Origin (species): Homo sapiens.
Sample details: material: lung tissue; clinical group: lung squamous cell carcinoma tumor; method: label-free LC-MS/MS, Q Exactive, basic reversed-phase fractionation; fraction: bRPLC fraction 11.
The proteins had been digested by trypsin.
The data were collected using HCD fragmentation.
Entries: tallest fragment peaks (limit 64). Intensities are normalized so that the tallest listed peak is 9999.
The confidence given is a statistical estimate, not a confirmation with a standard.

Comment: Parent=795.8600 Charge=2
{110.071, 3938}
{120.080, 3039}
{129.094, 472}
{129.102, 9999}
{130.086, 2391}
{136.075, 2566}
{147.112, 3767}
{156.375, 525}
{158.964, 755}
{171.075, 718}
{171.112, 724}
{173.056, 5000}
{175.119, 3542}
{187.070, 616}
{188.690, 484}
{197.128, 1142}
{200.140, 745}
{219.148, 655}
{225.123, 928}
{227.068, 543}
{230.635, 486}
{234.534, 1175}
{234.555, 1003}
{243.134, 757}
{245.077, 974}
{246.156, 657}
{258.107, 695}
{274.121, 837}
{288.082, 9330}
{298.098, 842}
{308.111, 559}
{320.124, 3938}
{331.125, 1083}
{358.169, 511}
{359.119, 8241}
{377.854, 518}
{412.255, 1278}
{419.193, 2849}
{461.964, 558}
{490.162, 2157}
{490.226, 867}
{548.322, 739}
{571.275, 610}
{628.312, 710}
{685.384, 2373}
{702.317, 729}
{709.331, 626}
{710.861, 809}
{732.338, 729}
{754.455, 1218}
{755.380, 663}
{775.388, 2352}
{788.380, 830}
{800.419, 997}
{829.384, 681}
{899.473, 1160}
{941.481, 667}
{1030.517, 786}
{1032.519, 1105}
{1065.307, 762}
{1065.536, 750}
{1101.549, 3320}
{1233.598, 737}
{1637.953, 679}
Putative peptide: [+43.0058]-EDAMAMVDHC[+57.0215]LKK
Probability correct: 0.99
PTMs: carbamylation on the N-terminus and carbamidomethylation on C10 | Precursor mass error: +3.4 ppm | Explained intensity: 54% | Protein match: Matrin-3 (MATR3, P43243) | Protein positions: 543-555 | Observed mass: 1589.705 Da
Matched peaks: 129.102 is y1-H2O, 288.082 is b2, 359.119 is b3, 173.056 is b1, 110.071 is imm. H, 147.112 is y1, 1101.549 is y9, 130.086 is y1-NH3, 685.384 is y5, 490.162 is b4, 899.473 is y7, 331.125 is a3, 800.419 is y6, 298.098 is int HC[+57.0215], 274.121 is int C[+57.0215]L, 1030.517 is y8, 548.322 is y4, 187.070 is int DA